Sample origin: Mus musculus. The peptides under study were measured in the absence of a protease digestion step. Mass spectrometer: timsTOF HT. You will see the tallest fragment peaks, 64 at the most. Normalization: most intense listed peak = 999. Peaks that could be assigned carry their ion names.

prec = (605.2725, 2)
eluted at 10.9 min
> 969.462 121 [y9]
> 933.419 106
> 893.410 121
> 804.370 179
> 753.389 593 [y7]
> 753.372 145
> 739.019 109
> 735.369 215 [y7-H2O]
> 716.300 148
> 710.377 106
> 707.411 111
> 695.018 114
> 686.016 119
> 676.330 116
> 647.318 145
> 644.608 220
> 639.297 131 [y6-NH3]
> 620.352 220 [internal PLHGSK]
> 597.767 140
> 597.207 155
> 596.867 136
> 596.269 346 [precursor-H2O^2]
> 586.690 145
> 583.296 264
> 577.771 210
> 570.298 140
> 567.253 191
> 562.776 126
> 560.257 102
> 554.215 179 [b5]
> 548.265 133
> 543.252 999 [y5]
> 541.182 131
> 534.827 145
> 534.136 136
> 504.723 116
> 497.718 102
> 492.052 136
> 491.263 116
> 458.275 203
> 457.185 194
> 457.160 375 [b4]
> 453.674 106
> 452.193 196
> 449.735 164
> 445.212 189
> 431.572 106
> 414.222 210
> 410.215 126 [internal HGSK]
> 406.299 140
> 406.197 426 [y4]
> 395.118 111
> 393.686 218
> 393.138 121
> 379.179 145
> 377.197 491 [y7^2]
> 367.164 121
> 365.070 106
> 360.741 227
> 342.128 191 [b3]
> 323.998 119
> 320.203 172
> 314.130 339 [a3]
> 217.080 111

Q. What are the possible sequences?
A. [Gln->pyro-Glu]-QETDPLHGSKD [99%]

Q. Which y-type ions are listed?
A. y4, y5, y7 and y9.

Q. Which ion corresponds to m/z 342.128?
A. That peak, m/z 342.128, is b3: the first 3 residues (QET), charge 1+.